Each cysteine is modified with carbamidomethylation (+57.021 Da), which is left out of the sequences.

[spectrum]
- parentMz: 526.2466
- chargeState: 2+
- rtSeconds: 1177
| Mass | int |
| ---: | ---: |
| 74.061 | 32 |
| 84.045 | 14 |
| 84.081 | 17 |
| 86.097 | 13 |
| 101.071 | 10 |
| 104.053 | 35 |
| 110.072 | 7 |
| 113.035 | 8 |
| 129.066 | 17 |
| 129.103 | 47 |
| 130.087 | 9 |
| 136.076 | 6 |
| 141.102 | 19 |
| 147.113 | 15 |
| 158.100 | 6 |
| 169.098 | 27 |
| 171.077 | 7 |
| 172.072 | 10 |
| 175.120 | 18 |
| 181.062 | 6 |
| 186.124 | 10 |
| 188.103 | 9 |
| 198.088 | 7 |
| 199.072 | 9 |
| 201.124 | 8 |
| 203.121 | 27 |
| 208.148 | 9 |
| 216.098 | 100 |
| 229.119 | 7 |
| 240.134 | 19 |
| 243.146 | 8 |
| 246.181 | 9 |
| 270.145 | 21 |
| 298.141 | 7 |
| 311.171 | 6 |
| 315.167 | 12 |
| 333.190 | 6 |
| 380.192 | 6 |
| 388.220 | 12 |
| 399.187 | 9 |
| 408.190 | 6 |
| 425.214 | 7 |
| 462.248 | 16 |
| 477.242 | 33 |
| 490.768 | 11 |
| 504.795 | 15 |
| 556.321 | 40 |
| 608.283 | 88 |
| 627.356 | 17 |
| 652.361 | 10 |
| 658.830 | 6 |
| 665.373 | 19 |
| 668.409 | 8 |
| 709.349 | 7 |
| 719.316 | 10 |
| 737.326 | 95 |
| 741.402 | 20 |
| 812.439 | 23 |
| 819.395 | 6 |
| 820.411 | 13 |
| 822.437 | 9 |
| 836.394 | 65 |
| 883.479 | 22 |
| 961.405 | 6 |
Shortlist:
1. TNVEMSNTR (99%)
PTMs: none | Formula: C40H70N14O17S | Monoisotopic mass: 1050.4764 Da | Precursor error: +2.1 ppm | Share of listed intensity explained: 47% | Bond coverage: 5 of 8 | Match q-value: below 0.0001 | Precursor neutral mass: 1050.479 Da | Order not shown by the fragments: T1-N2, S6-T8
Matched peaks: y1 175.120; y4 477.242; y5 608.283; y6 737.326; y7 836.394; b2 216.098; b3 315.167; y6-H2O 719.316; b2-H2O 198.088; b2-NH3 199.072; b3-NH3 298.141; a1 74.061; a2 188.103; internal VE-CO 201.124; internal VE 229.119; immonium E-H2O 84.045; immonium M 104.053

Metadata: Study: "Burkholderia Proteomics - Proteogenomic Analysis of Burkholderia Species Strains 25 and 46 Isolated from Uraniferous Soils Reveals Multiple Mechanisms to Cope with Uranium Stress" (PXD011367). Derived from Burkholderia sp. H5.7(2011). Cell pellets lysed in SDS buffer with freeze-thaw and bead beating; SDS-PAGE lanes cut into four sections, in-gel trypsin digestion; nanoLC C18 60 min gradient, Q Exactive HF data-dependent MS/MS; three technical replicates. Sample conditions: strain: SRS-46; genome: SAMN08567954; material: cells; treatment: untreated (no uranium); dose: 0 µM uranium; time: 1 day; medium: 4 M medium with 0.04% yeast extract. Digestion protease: trypsin.